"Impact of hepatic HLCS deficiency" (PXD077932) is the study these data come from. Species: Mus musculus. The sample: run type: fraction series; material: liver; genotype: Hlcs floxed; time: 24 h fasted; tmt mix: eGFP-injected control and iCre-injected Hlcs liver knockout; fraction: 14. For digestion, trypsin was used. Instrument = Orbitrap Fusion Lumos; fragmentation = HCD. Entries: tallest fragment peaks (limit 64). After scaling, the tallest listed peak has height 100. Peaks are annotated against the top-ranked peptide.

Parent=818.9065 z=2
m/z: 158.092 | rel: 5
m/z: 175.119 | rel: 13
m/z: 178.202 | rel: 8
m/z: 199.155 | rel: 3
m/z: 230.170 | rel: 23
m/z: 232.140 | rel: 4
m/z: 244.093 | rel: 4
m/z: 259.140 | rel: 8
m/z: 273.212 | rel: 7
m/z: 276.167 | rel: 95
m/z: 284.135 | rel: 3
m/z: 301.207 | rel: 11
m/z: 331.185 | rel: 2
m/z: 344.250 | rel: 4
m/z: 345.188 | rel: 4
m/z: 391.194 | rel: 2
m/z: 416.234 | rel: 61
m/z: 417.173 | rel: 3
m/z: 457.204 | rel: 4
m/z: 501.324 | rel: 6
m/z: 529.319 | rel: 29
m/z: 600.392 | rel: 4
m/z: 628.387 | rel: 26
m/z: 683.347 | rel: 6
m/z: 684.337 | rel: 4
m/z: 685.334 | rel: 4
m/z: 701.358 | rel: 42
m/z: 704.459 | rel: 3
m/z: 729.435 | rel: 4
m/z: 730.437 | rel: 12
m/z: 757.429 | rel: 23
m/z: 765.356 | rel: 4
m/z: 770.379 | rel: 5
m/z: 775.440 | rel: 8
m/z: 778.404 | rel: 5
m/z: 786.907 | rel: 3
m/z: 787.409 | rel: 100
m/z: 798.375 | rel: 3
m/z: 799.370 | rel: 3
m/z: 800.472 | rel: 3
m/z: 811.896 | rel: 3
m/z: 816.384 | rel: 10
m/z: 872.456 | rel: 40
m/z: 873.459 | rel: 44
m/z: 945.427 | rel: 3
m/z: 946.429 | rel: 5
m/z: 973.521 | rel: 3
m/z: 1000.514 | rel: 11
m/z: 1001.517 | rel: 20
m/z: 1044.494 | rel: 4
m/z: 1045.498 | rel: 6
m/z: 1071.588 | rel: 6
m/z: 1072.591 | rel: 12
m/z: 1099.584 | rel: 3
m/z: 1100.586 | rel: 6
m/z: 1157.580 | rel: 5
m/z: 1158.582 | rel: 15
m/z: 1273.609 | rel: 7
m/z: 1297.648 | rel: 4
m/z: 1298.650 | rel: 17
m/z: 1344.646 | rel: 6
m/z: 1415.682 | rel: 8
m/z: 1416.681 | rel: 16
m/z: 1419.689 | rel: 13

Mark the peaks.
175.12 = y1 +R | 276.17 = y2 +T | 391.19 = y3 +D | 765.36 = y6 +QVM[+15.9949] | 301.21 = b1 +[+229.1629]-A | 416.23 = b2 +D | 529.32 = b3 +I | 628.39 = b4 +V | 757.43 = b5 +E | 872.46 = b6 +N[+0.9840] | 1000.51 = b7 +Q | 1099.58 = b8 +V | 158.09 = y1-NH3 | 259.14 = y2-NH3 | 701.36 = y6-CH4SO | 816.38 = y7-CH4SO | 945.43 = y8-CH4SO | 1044.49 = y9-CH4SO | 1157.58 = y10-CH4SO | 1297.65 = b10-CH4SO | 273.21 = a1 | 501.32 = a3 | 600.39 = a4 | 729.44 = a5 | 1071.59 = a8 | 786.91 = precursor-CH4SO++ | 244.09 = int N[+0.9840]Q | 230.17 = intact tag | 873.46 = b6 isotope

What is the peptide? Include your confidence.
  [+229.1629]-ADIVEN[+0.9840]QVM[+15.9949]DTR 99%